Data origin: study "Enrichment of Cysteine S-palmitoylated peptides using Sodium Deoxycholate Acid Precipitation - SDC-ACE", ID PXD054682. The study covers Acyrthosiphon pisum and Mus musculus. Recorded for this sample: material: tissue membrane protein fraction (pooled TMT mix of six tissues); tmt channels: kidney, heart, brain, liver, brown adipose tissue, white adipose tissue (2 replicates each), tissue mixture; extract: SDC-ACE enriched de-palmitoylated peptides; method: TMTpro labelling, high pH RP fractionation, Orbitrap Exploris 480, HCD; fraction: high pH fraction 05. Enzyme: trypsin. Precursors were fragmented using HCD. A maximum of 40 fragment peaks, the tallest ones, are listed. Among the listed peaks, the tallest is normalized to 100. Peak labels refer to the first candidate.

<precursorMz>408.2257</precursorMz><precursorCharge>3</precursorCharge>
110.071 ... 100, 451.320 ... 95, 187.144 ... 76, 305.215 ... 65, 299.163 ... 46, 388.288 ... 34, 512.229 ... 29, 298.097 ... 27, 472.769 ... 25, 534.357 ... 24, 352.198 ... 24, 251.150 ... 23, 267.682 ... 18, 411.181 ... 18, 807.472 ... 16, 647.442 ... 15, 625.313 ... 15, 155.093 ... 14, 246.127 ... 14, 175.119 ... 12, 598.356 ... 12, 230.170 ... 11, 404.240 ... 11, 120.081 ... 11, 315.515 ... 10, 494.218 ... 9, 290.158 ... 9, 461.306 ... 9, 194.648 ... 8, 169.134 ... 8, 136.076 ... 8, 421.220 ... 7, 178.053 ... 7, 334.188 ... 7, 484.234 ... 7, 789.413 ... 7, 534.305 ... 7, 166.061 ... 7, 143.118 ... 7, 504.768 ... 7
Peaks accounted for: 451.320 [y1 +K[TMTpro]] | 598.356 [y2 +M[Oxidation]] | 504.768 [y5^2 +HC[Carbamidomethyl]L] | 352.198 [b3 +TLH] | 512.229 [b4 +C[Carbamidomethyl]] | 625.313 [b5 +L] | 534.357 [y2-CH4SO] | 647.442 [y3-CH4SO] | 807.472 [y4-CH4SO] | 472.769 [y5-CH4SO^2] | 334.188 [b3-H2O] | 494.218 [b4-H2O] | 187.144 [a2] | 484.234 [a4] | 251.150 [internal-LH] | 298.097 [internal-HC[Carbamidomethyl]] | 411.181 [internal-LHC[Carbamidomethyl]] | 110.071 [immonium H] | 305.215 [intact tag]
Proposed sequence: TLHC[Carbamidomethyl]LM[Oxidation]K[TMTpro], 99%
Monoisotopic mass: 1221.6534 Da
Precursor error: +1.5 ppm
Cleavages seen: 5 of 6
Species: Mus musculus
Neutral mass: 1221.655 Da